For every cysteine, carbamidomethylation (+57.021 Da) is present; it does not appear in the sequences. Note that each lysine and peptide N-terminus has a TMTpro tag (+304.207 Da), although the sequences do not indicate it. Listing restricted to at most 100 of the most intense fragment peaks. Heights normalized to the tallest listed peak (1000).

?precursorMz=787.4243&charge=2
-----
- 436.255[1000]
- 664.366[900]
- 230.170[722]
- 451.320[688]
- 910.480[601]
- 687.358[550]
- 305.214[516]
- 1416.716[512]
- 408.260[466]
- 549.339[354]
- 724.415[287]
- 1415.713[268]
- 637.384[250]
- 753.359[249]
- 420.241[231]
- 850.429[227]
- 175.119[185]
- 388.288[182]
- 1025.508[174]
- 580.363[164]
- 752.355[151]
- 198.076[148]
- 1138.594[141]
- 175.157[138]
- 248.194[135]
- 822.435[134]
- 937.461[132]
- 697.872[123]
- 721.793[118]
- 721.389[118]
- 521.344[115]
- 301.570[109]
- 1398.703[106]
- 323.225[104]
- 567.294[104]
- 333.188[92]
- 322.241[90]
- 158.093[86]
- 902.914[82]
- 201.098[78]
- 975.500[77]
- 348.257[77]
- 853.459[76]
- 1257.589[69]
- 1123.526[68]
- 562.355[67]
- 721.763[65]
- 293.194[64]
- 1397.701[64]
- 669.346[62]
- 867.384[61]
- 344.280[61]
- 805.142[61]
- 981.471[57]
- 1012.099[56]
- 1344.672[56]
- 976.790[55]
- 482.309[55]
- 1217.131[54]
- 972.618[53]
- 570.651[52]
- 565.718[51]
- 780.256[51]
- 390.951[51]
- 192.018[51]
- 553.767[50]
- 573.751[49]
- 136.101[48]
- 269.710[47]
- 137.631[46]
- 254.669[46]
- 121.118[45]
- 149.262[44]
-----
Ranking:
1. MIDGESGEK 0.99
Modifications: only the fixed ones | Molecular formula: C54[13C]14H114N12[15N]4O23S | Theoretical neutral mass: 1572.8315 Da | Explained intensity: 51% | Cleavages seen: 8 of 8 | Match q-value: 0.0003 | Order not fixed by the main ion series: none
Interpreted peaks: 451.320 [y1]; 580.363 [y2]; 637.384 [y3]; 724.415 [y4]; 853.459 [y5]; 910.480 [y6]; 1025.508 [y7]; 1138.594 [y8]; 436.255 [b1]; 549.339 [b2]; 664.366 [b3]; 721.389 [b4]; 850.429 [b5]; 937.461 [b6]; 1123.526 [b8]; 562.355 [y2-18]; 408.260 [a1]; 521.344 [a2]; 822.435 [a5]; 305.214 [intact tag]

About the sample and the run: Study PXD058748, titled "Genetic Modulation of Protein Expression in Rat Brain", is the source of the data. This sample is of Rattus norvegicus origin. The proteins underwent trypsin digestion. The peptide ions were fragmented by HCD; the mass spectrometer was Orbitrap Fusion.